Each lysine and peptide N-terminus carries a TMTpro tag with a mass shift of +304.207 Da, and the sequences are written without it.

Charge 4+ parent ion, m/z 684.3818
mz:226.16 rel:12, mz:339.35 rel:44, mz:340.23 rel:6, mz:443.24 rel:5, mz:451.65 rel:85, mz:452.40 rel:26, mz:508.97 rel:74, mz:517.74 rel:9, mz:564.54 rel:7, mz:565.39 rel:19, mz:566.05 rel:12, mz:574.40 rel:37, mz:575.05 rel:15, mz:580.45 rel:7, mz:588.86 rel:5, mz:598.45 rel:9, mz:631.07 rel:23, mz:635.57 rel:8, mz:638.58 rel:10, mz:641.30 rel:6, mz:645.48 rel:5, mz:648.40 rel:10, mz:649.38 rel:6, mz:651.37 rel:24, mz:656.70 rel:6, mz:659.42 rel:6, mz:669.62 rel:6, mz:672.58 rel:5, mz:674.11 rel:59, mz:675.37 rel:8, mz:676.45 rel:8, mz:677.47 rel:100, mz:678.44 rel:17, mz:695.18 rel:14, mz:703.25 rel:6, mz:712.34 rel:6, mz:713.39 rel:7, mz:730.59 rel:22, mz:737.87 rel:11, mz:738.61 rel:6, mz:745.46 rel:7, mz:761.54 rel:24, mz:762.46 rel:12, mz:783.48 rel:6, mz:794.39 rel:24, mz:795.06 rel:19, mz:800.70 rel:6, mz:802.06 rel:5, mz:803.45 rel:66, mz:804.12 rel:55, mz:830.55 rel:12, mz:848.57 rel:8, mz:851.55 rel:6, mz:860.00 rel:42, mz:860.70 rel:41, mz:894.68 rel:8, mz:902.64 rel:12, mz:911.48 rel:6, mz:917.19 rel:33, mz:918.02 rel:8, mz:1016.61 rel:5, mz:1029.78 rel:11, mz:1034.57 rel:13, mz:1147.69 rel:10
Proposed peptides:
1. ETLISWLQAQMLNPQPEK: 99%
Calculated monoisotopic mass: 2733.5021 Da
Share of listed intensity explained: 66%
Bond coverage: 14 of 17
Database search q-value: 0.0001
Protein: Exportin-T (XPOT, O43592)
Residues: 81-98
Order not shown by the fragments: E1-L3, P14-Q15
Ion assignments: 226.16 (y1^2), 339.35 (y3^2), 451.65 (y1 or y5^2), 508.97 (y6^2), 565.39 (y7^2), 580.45 (y2), 631.07 (y8^2), 638.58 (b8^2), 648.40 (b3), 659.42 (y3-H2O), 674.11 (b9^2), 677.47 (y3), 678.44 (y3 iso1), 695.18 (y9^2), 730.59 (y10^2), 737.87 (b10^2), 761.54 (b4), 762.46 (b4 iso1), 794.39 (y11^2 or b11-H2O^2), 803.45 (b11^2), 830.55 (b5-H2O), 848.57 (b5), 860.00 (b12^2), 902.64 (y5), 917.19 (b13^2), 1029.78 (b15^2), 1034.57 (b6), 1147.69 (b7)

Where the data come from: The sample comes from Homo sapiens. Sample conditions: strain: HEK293T; material: cultured cells; extract: AHA-labelled newly synthesized proteins, streptavidin enrichment. The protease used was trypsin. The instrument in this experiment was Orbitrap Fusion Lumos; ions were fragmented by CID. MS2 resolution: low (0.5 m/z tolerance).